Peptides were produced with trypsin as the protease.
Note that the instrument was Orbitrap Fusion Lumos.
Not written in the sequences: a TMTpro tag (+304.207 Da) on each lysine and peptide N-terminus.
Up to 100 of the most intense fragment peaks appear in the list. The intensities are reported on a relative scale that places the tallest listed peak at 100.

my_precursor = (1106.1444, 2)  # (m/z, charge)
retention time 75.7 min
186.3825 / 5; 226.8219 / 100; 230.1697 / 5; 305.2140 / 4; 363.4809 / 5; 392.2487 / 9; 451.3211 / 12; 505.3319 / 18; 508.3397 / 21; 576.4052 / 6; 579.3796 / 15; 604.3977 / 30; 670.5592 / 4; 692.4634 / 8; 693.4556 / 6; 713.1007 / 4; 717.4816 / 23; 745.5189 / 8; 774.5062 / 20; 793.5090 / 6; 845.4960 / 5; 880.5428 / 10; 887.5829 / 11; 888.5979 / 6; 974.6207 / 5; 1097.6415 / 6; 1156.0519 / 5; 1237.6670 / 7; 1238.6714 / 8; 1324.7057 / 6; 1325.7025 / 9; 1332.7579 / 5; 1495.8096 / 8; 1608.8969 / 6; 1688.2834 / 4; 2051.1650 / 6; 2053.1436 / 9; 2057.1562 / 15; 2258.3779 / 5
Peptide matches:
1. SLVLGISGGQDSTLAGK: 0.99
Modifications: only the fixed ones
Chemical formula: C84[13C]14H169N21[15N]4O31
Bond coverage: 13 of 16
Precursor neutral mass: 2210.274 Da
Order taken from the database: G8-D11
Assigned peaks: y1 +K 451.3211 | y2 +G 508.3397 | y3 +A 579.3796 | y4 +L 692.4634 | y5 +T 793.5090 | y6 +S 880.5428 | y10 1237.6670 | y11 +S 1324.7057 | b1 +S 392.2487 | b2 +L 505.3319 | b3 +V 604.3977 | b4 +L 717.4816 | b5 +G 774.5062 | b6 +I 887.5829 | b7 +S 974.6207 | a3 576.4052 | parent-NH3(2+) 1097.6415 | whole tag 305.2140 | y10 iso1 1238.6714 | y11 iso1 1325.7025